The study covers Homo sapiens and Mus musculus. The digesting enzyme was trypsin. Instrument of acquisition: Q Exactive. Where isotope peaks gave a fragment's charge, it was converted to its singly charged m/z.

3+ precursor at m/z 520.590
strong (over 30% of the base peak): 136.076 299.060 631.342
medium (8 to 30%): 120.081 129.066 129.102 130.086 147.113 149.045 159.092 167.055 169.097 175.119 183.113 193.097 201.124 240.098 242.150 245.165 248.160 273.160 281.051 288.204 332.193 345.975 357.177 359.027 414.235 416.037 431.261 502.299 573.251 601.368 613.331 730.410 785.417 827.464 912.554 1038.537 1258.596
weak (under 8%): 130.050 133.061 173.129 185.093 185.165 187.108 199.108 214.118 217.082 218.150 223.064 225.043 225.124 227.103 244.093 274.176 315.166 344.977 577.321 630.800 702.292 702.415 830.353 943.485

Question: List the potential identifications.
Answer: LQDSEEQVEAVNAK
Posterior probability: 99%
Also possible: none

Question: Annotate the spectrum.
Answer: 631.34: y6; 502.30: y5; 730.41: y7; 129.10: y1-H2O; 147.11: y1; 414.24: y4-NH3; 332.19: y3; 431.26: y4; 242.15: b2; 357.18: b3; 613.33: y6-H2O; 573.25: b5; 201.12: y2-NH3; 130.09: y1-NH3; 315.17: y3-NH3; 218.15: y2; 830.35: b7; 225.12: b2-NH3; 702.29: b6

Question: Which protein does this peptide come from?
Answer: Myosin-3 (MYH3, P11055, Homo sapiens), residues 1398 to 1411 (other genes whose proteins hold it: 1).